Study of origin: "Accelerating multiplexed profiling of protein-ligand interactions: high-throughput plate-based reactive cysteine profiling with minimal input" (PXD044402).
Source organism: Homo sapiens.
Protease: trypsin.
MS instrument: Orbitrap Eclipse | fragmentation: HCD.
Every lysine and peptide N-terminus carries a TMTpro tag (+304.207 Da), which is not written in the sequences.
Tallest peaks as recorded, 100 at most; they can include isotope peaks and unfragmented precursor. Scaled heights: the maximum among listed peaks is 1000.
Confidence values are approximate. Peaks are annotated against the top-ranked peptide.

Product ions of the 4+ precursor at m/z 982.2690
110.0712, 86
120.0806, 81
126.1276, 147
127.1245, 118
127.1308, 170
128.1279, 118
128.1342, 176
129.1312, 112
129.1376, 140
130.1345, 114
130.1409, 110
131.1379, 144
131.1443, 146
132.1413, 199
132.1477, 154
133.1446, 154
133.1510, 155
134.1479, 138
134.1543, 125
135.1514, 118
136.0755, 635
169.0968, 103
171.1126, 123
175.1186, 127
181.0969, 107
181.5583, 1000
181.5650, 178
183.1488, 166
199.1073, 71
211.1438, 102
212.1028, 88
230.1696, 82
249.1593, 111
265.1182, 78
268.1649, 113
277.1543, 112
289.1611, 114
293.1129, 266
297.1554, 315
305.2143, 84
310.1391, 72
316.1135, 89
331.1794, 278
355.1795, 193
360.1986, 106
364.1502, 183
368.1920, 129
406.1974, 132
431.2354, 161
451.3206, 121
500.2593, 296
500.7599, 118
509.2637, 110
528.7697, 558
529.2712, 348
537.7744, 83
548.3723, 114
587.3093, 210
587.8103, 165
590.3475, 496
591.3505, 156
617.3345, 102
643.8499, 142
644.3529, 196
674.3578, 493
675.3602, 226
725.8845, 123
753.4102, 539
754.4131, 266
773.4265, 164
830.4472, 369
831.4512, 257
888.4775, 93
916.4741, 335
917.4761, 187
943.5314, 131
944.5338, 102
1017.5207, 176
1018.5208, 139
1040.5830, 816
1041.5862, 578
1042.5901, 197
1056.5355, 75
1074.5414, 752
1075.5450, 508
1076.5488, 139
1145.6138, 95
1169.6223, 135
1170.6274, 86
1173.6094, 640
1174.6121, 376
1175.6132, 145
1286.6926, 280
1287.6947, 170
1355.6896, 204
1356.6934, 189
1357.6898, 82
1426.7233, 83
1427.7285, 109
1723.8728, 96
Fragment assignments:
m/z 1040.5830: y12
m/z 1074.5414: b7
m/z 1173.6094: b8
m/z 136.0755: Y immonium
m/z 1041.5862: y12 isotope
m/z 753.4102: b4
m/z 1075.5450: b7 isotope
m/z 590.3475: b3
m/z 674.3578: y8
m/z 1174.6121: b8 isotope
m/z 830.4472: y10
m/z 916.4741: b5
m/z 297.1554: internal PAQ
m/z 1286.6926: b9
m/z 293.1129: internal YE
m/z 754.4131: b4 isotope
m/z 831.4512: y10 isotope
m/z 675.3602: y8 isotope
m/z 1355.6896: y15
m/z 132.1413: reporter ion
m/z 1042.5901: y12 2nd isotope
m/z 1356.6934: y15 isotope
m/z 917.4761: b5 isotope
m/z 364.1502: internal YEA
m/z 128.1342: reporter ion
m/z 1017.5207: b6
m/z 127.1308: reporter ion
m/z 1287.6947: b9 isotope
m/z 183.1488: internal PL-CO
m/z 773.4265: y9
m/z 431.2354: y5
m/z 591.3505: b3 isotope
m/z 133.1510: reporter ion
m/z 132.1477: reporter ion
m/z 133.1446: reporter ion
m/z 126.1276: reporter ion
m/z 131.1443: reporter ion
m/z 1175.6132: b8 2nd isotope
m/z 131.1379: reporter ion
m/z 129.1376: reporter ion
m/z 1076.5488: b7 2nd isotope
m/z 1018.5208: b6 isotope
m/z 134.1479: reporter ion
m/z 1169.6223: y13
m/z 406.1974: internal IYE
m/z 943.5314: y11
m/z 368.1920: internal PAQA
m/z 175.1186: y1
m/z 134.1543: reporter ion
m/z 171.1126: internal AV
m/z 135.1514: reporter ion
m/z 127.1245: reporter ion
m/z 128.1279: reporter ion
m/z 289.1611: y3
m/z 130.1345: reporter ion
m/z 268.1649: internal PLG
m/z 129.1312: reporter ion
m/z 277.1543: internal IY
m/z 249.1593: internal IY-CO
m/z 130.1409: reporter ion
m/z 1427.7285: y16 isotope
m/z 181.0969: internal TP-H2O
m/z 360.1986: y4
m/z 169.0968: internal PA
m/z 211.1438: internal PL
m/z 617.3345: y7
m/z 944.5338: y11 isotope
m/z 1145.6138: a8
m/z 888.4775: a5
m/z 316.1135: internal GEE
m/z 1170.6274: y13 isotope
m/z 305.2143: tag ion
m/z 1426.7233: y16
m/z 1357.6898: y15 2nd isotope
m/z 265.1182: internal YT
m/z 1056.5355: b7-H2O
m/z 199.1073: internal TP
Candidate: GLDYYTGVIYEAVLLQTPAQAGEEPLGVGSVAAGGR
Confidence: 0.99
Mods: only the fixed ones | Chemical formula: C170[13C]7H278N42[15N]2O56 | Monoisotopic mass: 3925.0434 Da | Precursor error: +0.9 ppm | Explained intensity: 77% | From protein: Histidine--tRNA ligase, cytoplasmic (HARS1, P12081) | Protein's organism: Homo sapiens